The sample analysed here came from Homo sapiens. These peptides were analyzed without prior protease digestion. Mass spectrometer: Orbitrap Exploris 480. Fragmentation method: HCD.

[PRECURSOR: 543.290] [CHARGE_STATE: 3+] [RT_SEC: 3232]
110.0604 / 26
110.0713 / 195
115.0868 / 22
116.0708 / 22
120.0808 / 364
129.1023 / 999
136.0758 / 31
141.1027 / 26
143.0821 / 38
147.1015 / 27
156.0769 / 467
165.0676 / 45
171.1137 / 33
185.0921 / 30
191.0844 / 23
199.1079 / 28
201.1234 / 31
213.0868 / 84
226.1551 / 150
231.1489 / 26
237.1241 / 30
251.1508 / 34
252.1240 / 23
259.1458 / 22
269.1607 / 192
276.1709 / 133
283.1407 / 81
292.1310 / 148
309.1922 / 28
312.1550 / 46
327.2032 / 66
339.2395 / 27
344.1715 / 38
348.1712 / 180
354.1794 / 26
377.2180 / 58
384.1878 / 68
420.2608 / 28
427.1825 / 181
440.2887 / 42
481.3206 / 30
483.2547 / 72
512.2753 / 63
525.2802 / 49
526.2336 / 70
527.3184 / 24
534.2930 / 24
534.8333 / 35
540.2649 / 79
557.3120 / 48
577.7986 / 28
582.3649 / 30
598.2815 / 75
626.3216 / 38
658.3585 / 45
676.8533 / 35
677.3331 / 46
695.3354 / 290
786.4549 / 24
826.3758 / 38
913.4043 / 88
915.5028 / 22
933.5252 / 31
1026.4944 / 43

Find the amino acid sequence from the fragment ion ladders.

The precursor appears at m/z 543.290 with charge 3+; its neutral mass is 1626.848 Da.

y series, read from the C-terminus, beginning at water plus a proton (19.018):
y1 156.0769: +137.0591 = H
y2 269.1607: +113.0838 = L/I
y3 384.1878: +115.0271 = D
y4 483.2547: +99.0669 = V
y5 598.2815: +115.0268 = D
y6 695.3354: +97.0539 = P
y7 826.3758: +131.0404 = M
y8 913.4043: +87.0285 = S
y9 1026.4944: +113.0901 = L/I
Final y -> MH+: 601.36 = a gap, left open

With a proton (1.007) as the starting point, the b ladder from the N-terminus reads:
b2 276.1709: +275.1636 = a mass that would fit F + K
b3 377.2180: +101.0471 = T
b(n) 933.5252: +556.3072 = a gap, left open

Given the precursor mass, the b ion at 377.2180 and the y ion at 1026.4944 break bonds that are 225.15 apart: a mass that would fit K + P

What the steps support is [275.1636 Da]T[225.15 Da]LSMPDVDLH; they leave the rest open. L = Leu or Ile.

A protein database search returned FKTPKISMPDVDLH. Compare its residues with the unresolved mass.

275.1636 Da is FK, whose residues add up to 275.163.
225.15 Da is PK, whose residues add up to 225.148.
Total: 1626.844 Da calculated, 1626.848 Da from the precursor.

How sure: almost certain
Interpreted peaks:
y1 156.0769
y2 269.1607
y3 384.1878
y4 483.2547
y5 598.2815
y6 695.3354
y6++ 348.1712
y7 826.3758
y8 913.4043
y9 1026.4944
y10++ 577.7986
y11++ 626.3216
y12++ 676.8533
b2 276.1709
b3 377.2180
b8 933.5252
y2-H2O 251.1508
y6-H2O 677.3331
b2-NH3 259.1458
b8-H2O 915.5028
internal TP-CO 171.1137
internal PD-CO 185.0921
internal TP 199.1079
internal IS 201.1234
internal PD 213.0868
internal PK 226.1551
internal KTP-H2O 309.1922
internal PDV 312.1550
internal KTP 327.2032
internal PKI 339.2395
internal PDVD 427.1825
internal TPKI 440.2887
internal PDVDL 540.2649
internal PKISM 557.3120
H immonium 110.0713
F immonium 120.0808